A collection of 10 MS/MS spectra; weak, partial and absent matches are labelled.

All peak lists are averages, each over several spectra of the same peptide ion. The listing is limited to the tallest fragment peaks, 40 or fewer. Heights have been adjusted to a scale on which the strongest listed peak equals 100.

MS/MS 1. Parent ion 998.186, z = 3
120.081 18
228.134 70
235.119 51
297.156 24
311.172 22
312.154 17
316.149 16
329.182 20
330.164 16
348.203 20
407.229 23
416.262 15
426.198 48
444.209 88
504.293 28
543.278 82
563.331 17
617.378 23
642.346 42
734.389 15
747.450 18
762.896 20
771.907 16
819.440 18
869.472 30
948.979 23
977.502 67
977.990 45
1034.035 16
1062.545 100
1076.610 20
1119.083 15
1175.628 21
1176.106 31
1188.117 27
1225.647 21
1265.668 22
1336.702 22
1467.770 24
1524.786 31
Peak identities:
* 407.23 = y3 +PYK
* 563.33 = y4 +R
* 747.45 = y6 +AL
* 1076.61 = y9 +VTE
* 1467.77 = y12 +PYM
* 734.39 = y12++
* 1524.79 = y13 +G
* 762.90 = y13++
* 819.44 = y14++ +L
* 948.98 = y17++ +GSD
* 1034.04 = y19++ +IG
* 1062.55 = y20++ +G
* 1119.08 = y21++ +I
* 1176.11 = y22++ +N
* 1225.65 = y23++ +V
* 228.13 = b2 +(carb)-AI
* 329.18 = b3 +T
* 444.21 = b4 +D
* 543.28 = b5 +V
* 642.35 = b6 +V
* 869.47 = b8 +NI
* 311.17 = b3-H2O
* 426.20 = b4-H2O
* 312.15 = int ITD-H2O
* 316.15 = int TDV
* 330.16 = int ITD
Interpretation: (carb)-AITDVVNIGIGGSDLGPYMVTEALRPYK - 99%
Backbone bonds with an ion: 16 of 27
Residues the ladder does not order: A1-I2, I10-G11, G12-D14, P17-M19, V20-E22, A23-L24, P26-K28

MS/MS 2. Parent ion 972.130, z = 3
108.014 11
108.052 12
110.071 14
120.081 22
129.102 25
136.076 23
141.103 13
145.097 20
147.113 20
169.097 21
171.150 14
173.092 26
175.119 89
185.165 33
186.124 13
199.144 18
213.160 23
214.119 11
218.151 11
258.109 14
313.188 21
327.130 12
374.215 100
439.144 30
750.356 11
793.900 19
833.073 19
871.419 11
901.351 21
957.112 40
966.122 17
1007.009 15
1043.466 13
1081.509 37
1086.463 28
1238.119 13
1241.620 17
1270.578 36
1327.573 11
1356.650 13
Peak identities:
* 175.12 = y1 +R
* 374.22 = y3 +AQ
* 750.36 = y6 +FND
* 1081.51 = y9 +PAY
* 173.09 = b2 +TA
* 145.10 = a2
* 966.12 = p-H2O+++
* 120.08 = imm F
* 136.08 = imm Y
Interpretation: TAEDY(no2)LGEPVTEAVITVPAYFNDAQR - 60%

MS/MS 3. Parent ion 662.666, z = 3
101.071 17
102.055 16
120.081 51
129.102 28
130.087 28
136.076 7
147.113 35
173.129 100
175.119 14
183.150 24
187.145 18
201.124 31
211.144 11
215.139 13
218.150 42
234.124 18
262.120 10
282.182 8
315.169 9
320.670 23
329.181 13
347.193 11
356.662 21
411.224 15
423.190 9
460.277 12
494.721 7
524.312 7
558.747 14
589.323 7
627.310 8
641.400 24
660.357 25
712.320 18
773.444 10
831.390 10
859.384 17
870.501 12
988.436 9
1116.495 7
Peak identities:
* 147.11 = y1 +K
* 218.15 = y2 +A
* 347.19 = y3 +E
* 460.28 = y4 +L
* 589.32 = y5 +E
* 660.36 = y6 +A
* 773.44 = y7 +I
* 870.50 = y8 +P
* 201.12 = b2 +SL
* 315.17 = b3 +N
* 712.32 = b6 +FLD(na)
* 859.38 = b7 +F
* 988.44 = b8 +E
* 1116.50 = b9 +Q
* 129.10 = y1-H2O
* 130.09 = y1-NH3
* 329.18 = y3-H2O
* 173.13 = a2
* 183.15 = int PI-CO
* 211.14 = int PI
* 234.12 = int NF-CO
* 262.12 = int NF
* 282.18 = int PIA
* 411.22 = int PIAE
* 524.31 = int PIAEL
* 101.07 = imm Q
* 102.06 = imm E
* 120.08 = imm F
Interpretation: SLNFLDFEQPIAELEAK plus a sodium ion in place of a proton (+21.982 Da), site not determined - 99%

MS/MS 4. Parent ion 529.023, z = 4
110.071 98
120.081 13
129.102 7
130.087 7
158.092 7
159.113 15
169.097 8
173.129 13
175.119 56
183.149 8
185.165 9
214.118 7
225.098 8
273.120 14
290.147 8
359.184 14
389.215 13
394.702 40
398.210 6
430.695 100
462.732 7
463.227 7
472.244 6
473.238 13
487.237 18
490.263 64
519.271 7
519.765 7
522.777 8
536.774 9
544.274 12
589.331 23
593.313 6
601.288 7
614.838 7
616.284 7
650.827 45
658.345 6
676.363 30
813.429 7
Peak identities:
* 175.12 = y1 +R
* 290.15 = y2 +D
* 389.22 = y3 +V
* 490.26 = y4 +T
* 589.33 = y5 +V
* 676.36 = y6 +S
* 813.43 = y7 +H
* 214.12 = b2 +VN
* 158.09 = y1-NH3
* 273.12 = y2-NH3
* 473.24 = y4-NH3
* 398.21 = y7-H2O++
* 225.10 = int HS
* 110.07 = imm H
Interpretation: VNPLSPVDLVIDHSVTVDR, carrying a potassium ion in place of a proton (+37.956 Da) at an undetermined site - 90%

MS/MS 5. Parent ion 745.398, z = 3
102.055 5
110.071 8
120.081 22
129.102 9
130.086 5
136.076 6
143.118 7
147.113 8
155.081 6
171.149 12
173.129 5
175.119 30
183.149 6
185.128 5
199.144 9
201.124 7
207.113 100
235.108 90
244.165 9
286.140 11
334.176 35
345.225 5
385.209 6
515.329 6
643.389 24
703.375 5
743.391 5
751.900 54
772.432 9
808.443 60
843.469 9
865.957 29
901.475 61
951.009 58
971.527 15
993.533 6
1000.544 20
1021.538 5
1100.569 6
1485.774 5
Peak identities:
* 175.12 = y1 +R
* 345.23 = y3 +GI
* 515.33 = y5 +GL
* 643.39 = y7 +GA
* 772.43 = y8 +E
* 843.47 = y9 +A
* 971.53 = y11 +GA
* 1100.57 = y12 +E
* 865.96 = y18++
* 901.48 = y19++ +A
* 951.01 = y20++ +V
* 1000.54 = y21++ +V
* 235.11 = b2 +SF
* 334.18 = b3 +V
* 1021.54 = b10
* 207.11 = a2
* 993.53 = a10
* 155.08 = int PG
* 171.15 = int VV-CO
* 199.14 = int VV
* 102.06 = imm E
* 120.08 = imm F
Interpretation: SFVVADIPGLIEGAAEGAGLGIR with a sodium ion in place of a proton (+21.982 Da) (unlocalised) - 99%

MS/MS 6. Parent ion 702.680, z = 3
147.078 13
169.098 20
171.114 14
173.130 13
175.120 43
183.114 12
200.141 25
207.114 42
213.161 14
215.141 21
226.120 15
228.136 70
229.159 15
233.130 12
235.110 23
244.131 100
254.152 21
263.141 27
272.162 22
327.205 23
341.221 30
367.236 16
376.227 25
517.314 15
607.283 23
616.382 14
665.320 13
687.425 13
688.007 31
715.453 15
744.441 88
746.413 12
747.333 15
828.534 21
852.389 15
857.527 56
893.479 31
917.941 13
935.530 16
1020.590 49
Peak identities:
* 175.12 = y1 +R
* 746.41 = y6
* 893.48 = y7 +F
* 228.14 = b2 +IN
* 341.22 = b3 +I
* 607.28 = b5 +ID(k)
* 200.14 = a2
Interpretation: INIIDTPGHVDFTIEVER plus a potassium ion in place of a proton (+37.956 Da), site not determined - 90%

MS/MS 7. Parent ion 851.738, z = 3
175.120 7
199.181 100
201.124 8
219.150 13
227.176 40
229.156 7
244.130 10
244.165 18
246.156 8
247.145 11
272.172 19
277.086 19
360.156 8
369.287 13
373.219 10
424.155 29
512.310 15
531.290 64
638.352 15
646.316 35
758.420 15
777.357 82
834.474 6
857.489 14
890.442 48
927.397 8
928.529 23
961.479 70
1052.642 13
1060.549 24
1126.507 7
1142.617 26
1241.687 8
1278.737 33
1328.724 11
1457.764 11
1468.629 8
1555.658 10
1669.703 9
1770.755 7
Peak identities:
* 175.12 = y1 +R
* 272.17 = y2 +P
* 373.22 = y3 +T
* 531.29 = y5 +GT
* 646.32 = y6 +D
* 777.36 = y7 +M
* 890.44 = y8 +I
* 961.48 = y9 +A
* 1060.55 = y10 +V
* 1468.63 = y11 +C(gsh)
* 1555.66 = y12 +S
* 1669.70 = y13 +N
* 1770.76 = y14 +T
* 227.18 = b2 +II
* 512.31 = b5 +GID
* 927.40 = y15-H2O++
* 1126.51 = y19-H2O++
* 199.18 = a2
* 360.16 = int IMD
Interpretation: IIGIDLGTTNSC(gsh)VAIMDGTTPR - 99%
Backbone bonds with an ion: 15 of 21
Residues the ladder does not order: G3-D5, L6-T8, G18-T19

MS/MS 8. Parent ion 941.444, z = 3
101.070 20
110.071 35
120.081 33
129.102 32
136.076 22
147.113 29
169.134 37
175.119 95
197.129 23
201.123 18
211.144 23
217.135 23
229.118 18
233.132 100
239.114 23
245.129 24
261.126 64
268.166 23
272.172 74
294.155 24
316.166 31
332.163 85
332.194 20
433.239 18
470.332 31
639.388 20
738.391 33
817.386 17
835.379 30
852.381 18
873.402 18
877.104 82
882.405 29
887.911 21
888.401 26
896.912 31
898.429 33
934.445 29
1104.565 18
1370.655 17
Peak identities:
* 147.11 = y1 +K
* 332.19 = y3 +GQ
* 433.24 = y4 +T
* 835.38 = y8
* 934.45 = y9 +V
* 1104.57 = y11 +AV
* 245.13 = b2 +MI
* 316.17 = b3 +A
* 129.10 = y1-H2O
* 817.39 = y8-H2O
* 217.14 = a2
* 101.07 = imm Q
* 120.08 = imm F
Interpretation: MIAVTTTSGTGSEVTPFAVVTDDATGQK and a potassium ion in place of a proton (+37.956 Da), position not fixed by the fragments - 90%

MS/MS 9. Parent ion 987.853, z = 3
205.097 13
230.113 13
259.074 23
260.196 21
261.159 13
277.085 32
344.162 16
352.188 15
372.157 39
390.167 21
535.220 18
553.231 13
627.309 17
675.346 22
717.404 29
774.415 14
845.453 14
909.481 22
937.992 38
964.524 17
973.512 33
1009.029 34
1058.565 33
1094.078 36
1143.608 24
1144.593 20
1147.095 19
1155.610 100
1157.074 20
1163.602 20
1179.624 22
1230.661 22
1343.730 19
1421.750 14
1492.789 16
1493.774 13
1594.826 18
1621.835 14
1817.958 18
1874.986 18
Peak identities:
* 260.20 = y2 +LK
* 1493.77 = y13
* 1179.62 = y23++
* 205.10 = b2 +FG
* 675.35 = b8
* 774.42 = b9 +V
* 845.45 = b10 +A
* 1143.61 = b14
* 1144.59 = b14 isotope
Interpretation: FGVSAAAAVAVAAGPVEAAEEKTEF(deam)DVILK - 90%
Backbone bonds with an ion: 8 of 29
Residues the ladder does not order: F1-G2, V3-A7, V11-G14, P15-E17, A18-I28, L29-K30

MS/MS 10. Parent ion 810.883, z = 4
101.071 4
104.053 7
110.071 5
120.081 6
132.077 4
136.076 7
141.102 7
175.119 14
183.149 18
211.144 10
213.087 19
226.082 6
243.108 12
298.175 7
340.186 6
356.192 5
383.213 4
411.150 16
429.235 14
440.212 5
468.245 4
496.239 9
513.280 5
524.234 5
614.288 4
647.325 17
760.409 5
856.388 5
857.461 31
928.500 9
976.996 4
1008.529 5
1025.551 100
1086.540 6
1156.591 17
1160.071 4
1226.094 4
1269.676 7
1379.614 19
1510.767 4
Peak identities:
* 175.12 = y1 +R
* 383.21 = y3 +AH
* 647.33 = y5 +TY
* 760.41 = y6 +I
* 857.46 = y7 +P
* 429.24 = y7++
* 928.50 = y8 +A
* 1025.55 = y9 +P
* 513.28 = y9++
* 1156.59 = y10 +M
* 1269.68 = y11 +L
* 1008.53 = y9-NH3
* 101.07 = a1
* 183.15 = int PI-CO
* 211.14 = int PI
* 104.05 = imm M
* 110.07 = imm H
* 120.08 = imm F
* 136.08 = imm Y
Interpretation: QGAGDQGLM(ox)FGYATNETDVLMPAPITYAHR - 90%
Backbone bonds with an ion: 9 of 29
Residues the ladder does not order: Q1-V19, T26-Y27, A28-H29

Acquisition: Species of origin: Escherichia coli. Precursor fragmentation: HCD.